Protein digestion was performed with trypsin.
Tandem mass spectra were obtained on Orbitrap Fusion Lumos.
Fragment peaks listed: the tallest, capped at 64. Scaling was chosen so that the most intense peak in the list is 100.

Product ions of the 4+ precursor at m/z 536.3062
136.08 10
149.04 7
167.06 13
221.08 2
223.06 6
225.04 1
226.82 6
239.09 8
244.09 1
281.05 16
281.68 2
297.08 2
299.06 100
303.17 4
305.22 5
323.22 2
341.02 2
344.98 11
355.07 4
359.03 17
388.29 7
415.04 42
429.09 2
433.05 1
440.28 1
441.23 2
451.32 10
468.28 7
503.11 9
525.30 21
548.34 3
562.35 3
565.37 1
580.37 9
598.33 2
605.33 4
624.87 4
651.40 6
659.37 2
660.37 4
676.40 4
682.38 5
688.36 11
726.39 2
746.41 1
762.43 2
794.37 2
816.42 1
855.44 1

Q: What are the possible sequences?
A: [TMTpro]-YGYQK[TMTpro]DQAEK[TMTpro]
Reliability: almost certain, 99%

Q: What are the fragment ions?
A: imm. Y = 136.08, y2-H2O++ = 281.68, intact tag = 305.22, a1 = 440.28, y1 = 451.32, b1 = 468.28, b2 = 525.30, y2-H2O = 562.35, y2 = 580.37, b5++ = 624.87, y3 = 651.40, a3 = 660.37, internal QK[TMTpro]D = 676.40, b6++ = 682.38, b3 = 688.36, b7++ = 746.41, y4-NH3 = 762.43, b4 = 816.42

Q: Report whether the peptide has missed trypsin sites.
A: Cleavage was missed after K5, for a total of 1.

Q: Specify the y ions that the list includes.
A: y1, y2 and y3.

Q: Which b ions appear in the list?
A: b1, b2, b3, b4, b5, b6 and b7.